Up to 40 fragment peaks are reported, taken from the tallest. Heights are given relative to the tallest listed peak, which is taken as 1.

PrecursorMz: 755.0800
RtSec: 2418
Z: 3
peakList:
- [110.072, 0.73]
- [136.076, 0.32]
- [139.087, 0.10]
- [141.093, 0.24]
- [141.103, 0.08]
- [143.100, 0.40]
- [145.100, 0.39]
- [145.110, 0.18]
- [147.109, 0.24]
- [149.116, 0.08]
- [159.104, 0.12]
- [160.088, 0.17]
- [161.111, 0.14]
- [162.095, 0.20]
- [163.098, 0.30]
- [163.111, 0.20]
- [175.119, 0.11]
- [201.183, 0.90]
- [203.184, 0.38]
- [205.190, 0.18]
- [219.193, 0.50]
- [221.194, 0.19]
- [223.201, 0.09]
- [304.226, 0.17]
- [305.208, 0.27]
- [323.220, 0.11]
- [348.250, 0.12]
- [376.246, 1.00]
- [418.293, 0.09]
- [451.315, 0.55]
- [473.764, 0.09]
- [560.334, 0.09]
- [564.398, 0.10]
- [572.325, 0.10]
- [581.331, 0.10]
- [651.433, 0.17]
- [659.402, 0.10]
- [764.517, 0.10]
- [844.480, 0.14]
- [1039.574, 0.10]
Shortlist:
1. [iTRAQ8plex]-APSVANVGSHC[Carbamidomethyl]DLSLK[iTRAQ8plex] - high, 99%
Modified residues: an iTRAQ 8-plex tag on the N-terminus, carbamidomethylation on C11 and an iTRAQ 8-plex tag on K16
Elemental formula: C83[13C]14H163N27[15N]2O30S
Theoretical neutral mass: 2262.2252 Da
Error: -3.1 ppm
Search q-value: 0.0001
Species: Homo sapiens
Precursor neutral mass: 2262.218 Da
Peak identities: immonium H 110.07 | a1 348.25 | b1 376.25 | y1 451.32 | b3 560.33 | y2 564.40 | y3 651.43 | b4 659.40 | y4 764.52 | b6 844.48 | y6 1039.57

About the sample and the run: The biological source of the sample is Homo sapiens. Sample details: material: uterosacral ligament connective tissue. Cleavage enzyme: trypsin. Instrument: Q Exactive.